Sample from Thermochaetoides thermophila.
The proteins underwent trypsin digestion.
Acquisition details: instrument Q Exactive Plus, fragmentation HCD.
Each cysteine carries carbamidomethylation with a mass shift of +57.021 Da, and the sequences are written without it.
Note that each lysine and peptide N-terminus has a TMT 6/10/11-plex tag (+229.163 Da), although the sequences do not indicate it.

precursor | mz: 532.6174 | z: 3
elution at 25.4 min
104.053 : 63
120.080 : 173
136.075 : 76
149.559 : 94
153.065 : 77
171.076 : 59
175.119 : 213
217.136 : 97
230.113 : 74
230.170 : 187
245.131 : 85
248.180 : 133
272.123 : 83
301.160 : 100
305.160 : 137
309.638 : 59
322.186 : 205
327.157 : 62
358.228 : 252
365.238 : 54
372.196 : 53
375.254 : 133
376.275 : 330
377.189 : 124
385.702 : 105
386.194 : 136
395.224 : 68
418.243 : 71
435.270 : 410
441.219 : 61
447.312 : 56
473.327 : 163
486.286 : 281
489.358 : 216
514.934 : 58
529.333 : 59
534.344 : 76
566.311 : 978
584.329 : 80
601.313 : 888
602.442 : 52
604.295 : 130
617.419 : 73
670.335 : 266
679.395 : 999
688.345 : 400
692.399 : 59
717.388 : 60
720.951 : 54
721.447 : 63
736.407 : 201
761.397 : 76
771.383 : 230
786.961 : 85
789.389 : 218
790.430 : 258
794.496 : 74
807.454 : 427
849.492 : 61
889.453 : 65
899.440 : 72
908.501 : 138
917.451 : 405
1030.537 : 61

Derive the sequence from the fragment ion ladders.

A precursor at m/z 532.6174 with charge 3+ means a neutral mass of 1594.830 Da.

We read the y series from the C-terminus, starting from water plus a proton (19.018):
y1 175.119: +156.101 = R
y2 322.186: +147.067 = F
y3 435.270: +113.084 = L/I
y4 566.311: +131.041 = M
y5 679.395: +113.084 = L/I
y6 807.454: +128.059 = Q
y7 908.501: +101.047 = T
From the end of the y ladder to the whole peptide (MH+): 687.34 = residues not identified by this step

b ions, from the N-terminus, starting at a proton (1.007):
b1 358.228: +357.221 = Q with the terminal +229.16
b2 486.286: +128.058 = Q
b3 601.313: +115.027 = D
b4 688.345: +87.032 = S
b5 789.389: +101.044 = T
b6 917.451: +128.062 = Q
b7 1030.537: +113.086 = L/I

With a calculated mass of 1594.834 Da, QQDSTQLMLFR is the matched peptide. The mass differences alone cannot distinguish L from I.

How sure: 0.99
Peak assignments:
y5: 679.395
y4: 566.311
b3: 601.313
y6: 807.454
y3: 435.270
b6: 917.451
b4: 688.345
b2: 486.286
b4-H2O: 670.335
y6-NH3: 790.430
b1: 358.228
b5-H2O: 771.383
b5: 789.389
y1: 175.119
y2: 322.186
whole tag: 230.170
F immonium: 120.080
y7: 908.501
y2-NH3: 305.160
internal LM-CO: 217.136
internal LM: 245.131
a5: 761.397
internal TQ: 230.113
b6-H2O: 899.440
y3-NH3: 418.243
a6: 889.453
M immonium: 104.053
b7: 1030.537